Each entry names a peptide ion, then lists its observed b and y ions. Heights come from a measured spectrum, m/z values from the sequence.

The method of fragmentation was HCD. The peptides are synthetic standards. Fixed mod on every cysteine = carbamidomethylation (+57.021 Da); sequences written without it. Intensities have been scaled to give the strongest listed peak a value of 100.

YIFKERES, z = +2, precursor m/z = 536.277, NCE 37
277.155   10 b2 | 324.669   4 y5 2+ | 391.194   8 y3 | 398.203   12 y6 2+ | 454.745   4 y7 2+ | 520.236   22 y4 | 648.331   37 y5 | 795.400   100 y6 | 908.484   11 y7

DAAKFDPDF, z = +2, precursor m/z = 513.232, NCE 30
166.086   100 y1 | 187.071   34 b2 | 258.108   5 b3 | 281.113   15 y2 | 378.166   25 y3 | 386.203   8 b4 | 533.272   15 b5 | 648.299   52 b6 | 745.352   11 b7 | 768.356   8 y6
839.393   20 y7 | 860.378   42 b8

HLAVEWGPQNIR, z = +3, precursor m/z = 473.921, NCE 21
175.119   5 y1 | 251.150   7 b2 | 275.653   3 b5 2+ | 288.203   3 y2 | 314.182   95 y5 2+ | 322.187   4 b3 | 342.693   50 y6 2+ | 368.692   10 b6 2+ | 397.203   7 b7 2+ | 402.246   14 y3
421.256   18 b4 | 435.733   23 y7 2+ | 500.254   100 y8 2+ | 530.305   13 y4 | 550.298   60 b5 | 566.780   1 b10 2+ | 623.322   1 b11 2+ | 627.357   69 y5 | 684.379   42 y6 | 736.378   17 b6
793.399   27 b7 | 870.458   6 y7 | 999.501   5 y8

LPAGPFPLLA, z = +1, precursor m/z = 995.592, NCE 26
203.139   2 y2 | 211.144   12 b2 | 282.181   2 b3 | 339.203   4 b4 | 413.276   54 y4 | 436.255   5 b5 | 560.344   5 y5 | 583.324   100 b6 | 657.397   25 y6 | 680.377   19 b7
714.419   42 y7 | 785.456   13 y8 | 793.461   69 b8 | 882.508   40 y9 | 906.545   82 b9

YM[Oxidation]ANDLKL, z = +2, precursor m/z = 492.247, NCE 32
132.102   15 y1 | 260.197   100 y2 | 311.106   59 b2 | 373.281   38 y3 | 382.143   15 b3 | 410.715   5 y7 2+ | 488.308   10 y4 | 496.186   8 b4 | 602.351   18 y5 | 611.213   41 b5
673.388   100 y6 | 724.297   5 b6 | 820.423   36 y7

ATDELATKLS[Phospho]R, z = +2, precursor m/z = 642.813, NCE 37
173.092   59 b2 | 175.119   68 y1 | 288.119   81 b3 | 417.162   100 b4 | 530.246   25 b5 | 755.381   13 y6

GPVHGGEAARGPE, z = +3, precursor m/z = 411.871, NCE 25
148.060   2 y1 | 155.081   21 b2 | 196.108   3 b4 2+ | 224.619   4 b5 2+ | 245.113   14 y2 | 253.130   5 b6 2+ | 265.140   6 y5 2+ | 300.659   19 y6 2+ | 302.135   12 y3 | 317.651   28 b7 2+
353.169   19 b8 2+ | 391.209   10 b4 | 448.230   6 b5 | 458.236   36 y4 | 466.738   22 b10 2+ | 490.731   31 y10 2+ | 495.249   81 b11 2+ | 505.252   11 b6 | 529.273   100 y5 | 540.265   46 y11 2+
588.791   7 y12 2+ | 600.310   74 y6 | 634.294   39 b7 | 705.331   14 b8 | 729.353   6 y7 | 786.374   5 y8 | 843.396   26 y9

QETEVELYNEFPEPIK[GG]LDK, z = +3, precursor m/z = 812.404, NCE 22
147.113   2 y1 | 258.108   7 b2 | 262.140   2 y2 | 359.156   1 b3 | 375.224   4 y3 | 414.253   5 y6 2+ | 488.199   2 b4 | 527.301   51 y8 2+ | 587.267   4 b5 | 600.835   20 y9 2+
617.362   5 y4 | 665.356   1 y10 2+ | 716.310   7 b6 | 722.378   7 y11 2+ | 803.909   17 y12 2+ | 827.499   19 y6 | 829.394   13 b7 | 860.451   9 y13 2+ | 924.973   23 y14 2+ | 956.541   6 y7
974.507   19 y15 2+ | 992.457   8 b8 | 1039.028   3 y16 2+ | 1053.594   100 y8 | 1089.552   11 y17 2+ | 1106.500   4 b9 | 1154.073   1 y18 2+ | 1200.662   14 y9 | 1235.543   13 b10 | 1329.705   3 y10
1382.611   3 b11 | 1443.748   4 y11

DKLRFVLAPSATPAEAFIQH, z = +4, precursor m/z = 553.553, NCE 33
156.077   100 y1 | 244.129   2 b2 | 272.648   7 y4 2+ | 284.135   22 y2 | 308.166   3 y5 2+ | 380.229   3 b6 2+ | 397.219   24 y3 | 436.771   4 b7 2+ | 456.732   67 y8 2+ | 472.290   22 b8 2+
507.256   6 y9 2+ | 520.816   15 b9 2+ | 544.288   35 y4 | 564.332   33 b10 2+ | 599.851   38 b11 2+ | 615.325   27 y5 | 650.375   34 b12 2+ | 698.901   3 b13 2+ | 699.393   3 y19 3+ | 734.420   4 b14 2+
744.367   29 y6 | 759.451   8 b6 | 798.941   5 b15 2+ | 815.405   17 y7 | 872.535   12 b7 | 912.457   19 y8 | 943.572   42 b8 | 1198.694   3 b11

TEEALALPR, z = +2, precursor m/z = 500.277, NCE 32
175.119   7 y1 | 231.098   75 b2 | 272.172   29 y2 | 285.192   2 y5 2+ | 360.140   23 b3 | 385.256   23 y3 | 431.177   13 b4 | 456.293   75 y4 | 544.261   2 b5 | 569.377   56 y5
615.298   1 b6 | 640.414   65 y6 | 769.457   100 y7 | 898.499   5 y8

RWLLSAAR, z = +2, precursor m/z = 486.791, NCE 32
175.119   100 y1 | 246.156   3 y2 | 317.193   3 y3 | 328.698   2 b5 2+ | 343.188   5 b2 | 404.225   14 y4 | 456.272   10 b3 | 517.309   24 y5 | 569.356   19 b4 | 630.393   46 y6
656.388   20 b5 | 727.425   46 b6 | 798.462   53 b7 | 816.473   85 y7